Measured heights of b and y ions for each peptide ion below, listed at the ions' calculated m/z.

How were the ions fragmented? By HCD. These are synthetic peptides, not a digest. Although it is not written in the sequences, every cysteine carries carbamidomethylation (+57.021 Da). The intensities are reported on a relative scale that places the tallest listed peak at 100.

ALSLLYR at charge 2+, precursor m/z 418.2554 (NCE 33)
175.119 18 y(1)
185.128 15 b(2)
272.160 2 b(3)
338.182 11 y(2)
451.266 23 y(3)
564.350 15 y(4)
651.382 100 y(5)
764.466 3 y(6)

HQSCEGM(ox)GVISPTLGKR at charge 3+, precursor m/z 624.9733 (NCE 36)
175.119 17 y(1)
266.125 14 b(2)
287.687 1 y(5)^2
303.214 1 y(2)
321.619 6 b(5)^2
336.214 24 y(6)^2
350.129 11 b(6)^2
353.157 4 b(3)
360.235 10 y(3)
379.730 13 y(7)^2
423.647 24 b(7)^2
452.158 14 b(8)^2
473.319 11 y(4)
501.692 1 b(9)^2
513.187 8 b(4)
514.317 1 y(10)^2
574.367 15 y(5)
642.230 11 b(5)
671.420 80 y(6)
699.252 38 b(6)
758.452 89 y(7)
846.287 17 b(7)
871.536 100 y(8)
903.308 55 b(8)
970.604 6 y(9)
1002.377 23 b(9)
1027.626 14 y(10)
1115.461 1 b(10)

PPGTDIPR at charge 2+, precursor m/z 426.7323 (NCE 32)
175.119 14 y(1)
195.113 4 b(2)
272.172 13 y(2)
378.206 79 y(7)^2
385.256 35 y(3)
468.209 9 b(5)
500.283 8 y(4)
581.293 2 b(6)
601.330 16 y(5)
658.352 59 y(6)
678.346 3 b(7)
755.405 100 y(7)

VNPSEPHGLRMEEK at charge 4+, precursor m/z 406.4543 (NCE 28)
147.113 14 y(1)
214.119 23 b(2)
276.155 11 y(2)
366.190 18 y(9)^3
431.726 10 y(7)^2
438.215 3 y(11)^3
470.566 100 y(12)^3
500.256 28 y(8)^2
544.286 5 b(10)^2
548.782 80 y(9)^2
613.303 11 y(10)^2
656.819 73 y(11)^2
705.346 5 y(12)^2
862.445 10 y(7)
999.504 4 y(8)
1096.557 4 y(9)

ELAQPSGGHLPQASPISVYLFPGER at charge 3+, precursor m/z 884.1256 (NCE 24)
175.119 1 y(1)
243.134 18 b(2)
314.171 10 b(3)
442.230 22 b(4)
458.236 30 y(4)
605.304 35 y(5)
608.309 3 b(12)^2
639.348 25 y(11)^2
643.828 4 b(13)^2
682.864 4 y(12)^2
687.344 9 b(14)^2
718.388 25 y(6)
735.870 4 b(15)^2
792.412 6 b(16)^2
830.938 9 y(15)^2
835.928 5 b(17)^2
881.452 44 y(7)
885.463 4 b(18)^2
887.480 1 y(16)^2
966.994 6 b(19)^2
980.520 12 y(8)
990.500 8 b(10)
1013.031 3 y(19)^2
1023.536 4 b(20)^2
1056.547 3 y(20)^2
1067.552 29 y(9)
1097.071 6 b(21)^2
1105.074 100 y(21)^2
1169.103 3 y(22)^2
1180.636 4 y(10)
1204.621 8 y(23)^2
1215.612 1 b(12)
1277.689 22 y(11)
1286.649 4 b(13)
1364.721 5 y(12)
1373.681 10 b(14)
1435.758 3 y(13)
1660.869 6 y(15)

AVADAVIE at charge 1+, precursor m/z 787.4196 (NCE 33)
148.060 2 y(1)
171.113 29 b(2)
242.150 20 b(3)
261.145 15 y(2)
357.177 90 b(4)
428.214 100 b(5)
527.282 25 b(6)
640.366 2 b(7)

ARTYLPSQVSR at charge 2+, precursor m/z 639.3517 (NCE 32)
175.119 40 y(1)
228.146 19 b(2)
262.151 8 y(2)
329.193 4 b(3)
337.185 3 y(6)^2
351.700 3 b(6)^2
459.246 2 b(8)^2
489.278 3 y(4)
492.257 7 b(4)
576.310 6 y(5)
603.833 9 y(10)^2
605.341 41 b(5)
673.363 100 y(6)
786.447 26 y(7)
789.425 10 b(7)
917.484 26 b(8)
949.510 24 y(8)
1016.552 9 b(9)
1050.558 49 y(9)
1103.584 14 b(10)

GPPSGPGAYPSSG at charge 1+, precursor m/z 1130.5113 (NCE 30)
155.081 4 b(2)
339.166 6 b(4)
347.156 22 y(4)
396.188 13 b(5)
510.219 10 y(5)
550.262 8 b(7)
621.299 43 b(8)
735.331 27 y(8)
784.362 100 b(9)
792.352 13 y(9)
881.415 5 b(10)
968.447 5 b(11)
976.437 17 y(11)

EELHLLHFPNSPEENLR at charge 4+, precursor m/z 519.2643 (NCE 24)
175.119 10 y(1)
201.627 1 y(3)^2
259.092 3 b(2)
266.148 3 y(4)^2
288.203 10 y(2)
379.196 100 y(6)^2
402.246 43 y(3)
410.880 2 b(10)^3
422.712 8 y(7)^2
436.735 3 b(7)^2
439.891 4 b(11)^3
510.269 17 b(8)^2
515.256 6 b(13)^3
528.259 1 y(9)^2
531.289 91 y(4)
558.795 2 b(9)^2
605.988 2 y(15)^3
615.817 44 b(10)^2
622.320 3 b(5)
659.333 85 b(11)^2
660.331 62 y(5)
707.859 2 b(12)^2
735.404 2 b(6)
757.384 24 y(6)
772.381 14 b(13)^2
836.902 2 b(14)^2
872.462 4 b(7)
1019.531 7 b(8)

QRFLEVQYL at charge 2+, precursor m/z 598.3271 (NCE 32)
132.102 15 y(1)
285.167 5 b(2)
295.165 47 y(2)
337.685 10 b(5)^2
387.219 8 b(6)^2
423.224 2 y(3)
432.235 4 b(3)
451.248 3 b(7)^2
532.780 2 b(8)^2
545.319 12 b(4)
674.362 95 b(5)
773.430 55 b(6)
901.489 100 b(7)
1064.552 7 b(8)

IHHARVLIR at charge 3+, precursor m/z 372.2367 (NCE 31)
175.119 23 y(1)
251.150 12 b(2)
288.203 3 y(2)
328.732 2 y(5)^2
357.712 1 b(6)^2
364.250 17 y(6)^2
401.287 3 y(3)
432.780 100 y(7)^2
459.246 2 b(4)
500.355 3 y(4)
501.309 40 y(8)^2
827.500 1 b(7)

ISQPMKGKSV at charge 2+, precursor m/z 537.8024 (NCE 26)
118.086 1 y(1)
201.123 8 b(2)
205.118 13 y(2)
329.182 6 b(3)
373.715 7 y(7)^2
390.235 4 y(4)
435.747 4 b(8)^2
437.744 8 y(8)^2
479.263 14 b(9)^2
481.260 31 y(9)^2
518.330 4 y(5)
649.370 3 y(6)
685.370 1 b(6)
742.392 1 b(7)
746.423 100 y(7)
870.487 14 b(8)
874.482 6 y(8)
961.514 11 y(9)